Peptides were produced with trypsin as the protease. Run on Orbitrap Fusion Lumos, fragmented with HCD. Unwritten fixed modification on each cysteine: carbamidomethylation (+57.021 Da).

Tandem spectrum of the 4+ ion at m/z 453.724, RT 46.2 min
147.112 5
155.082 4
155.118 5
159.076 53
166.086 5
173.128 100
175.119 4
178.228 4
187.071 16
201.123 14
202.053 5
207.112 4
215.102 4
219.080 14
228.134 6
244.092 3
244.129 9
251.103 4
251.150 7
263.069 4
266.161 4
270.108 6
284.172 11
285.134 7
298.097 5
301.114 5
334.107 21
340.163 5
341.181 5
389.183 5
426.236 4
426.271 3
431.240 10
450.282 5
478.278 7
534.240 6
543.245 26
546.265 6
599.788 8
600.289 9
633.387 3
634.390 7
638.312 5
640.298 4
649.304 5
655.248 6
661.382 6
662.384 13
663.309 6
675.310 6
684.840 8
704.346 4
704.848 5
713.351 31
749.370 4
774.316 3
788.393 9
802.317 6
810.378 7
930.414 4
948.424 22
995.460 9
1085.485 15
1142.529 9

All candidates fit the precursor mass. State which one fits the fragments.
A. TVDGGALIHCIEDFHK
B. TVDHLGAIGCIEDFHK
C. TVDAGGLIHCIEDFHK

C, namely TVDAGGLIHCIEDFHK. Matched b and y ion counts: 11 for A, 8 for B and 13 for C.

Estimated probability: 0.99
Identified fragments:
y1: 147.11
DA-28 internal: 159.08
a2: 173.13
DA internal: 187.07
b2: 201.12
VD internal: 215.10
GGL internal: 228.13
DAG internal: 244.09
IH internal: 251.15
y2-18: 266.16
y2: 284.17
FH internal: 285.13
HC internal: 298.10
DAGG internal: 301.11
y3: 431.24
y8-18(2+): 534.24
y8(2+): 543.25
y4: 546.27
y9(2+): 599.79
y9(2+)+i: 600.29
y5: 675.31
y11(2+): 684.84
y12-18(2+): 704.35
y12-18(2+)+i: 704.85
y12(2+): 713.35
y6: 788.39
y7-18: 930.41
y7: 948.42
y8: 1085.49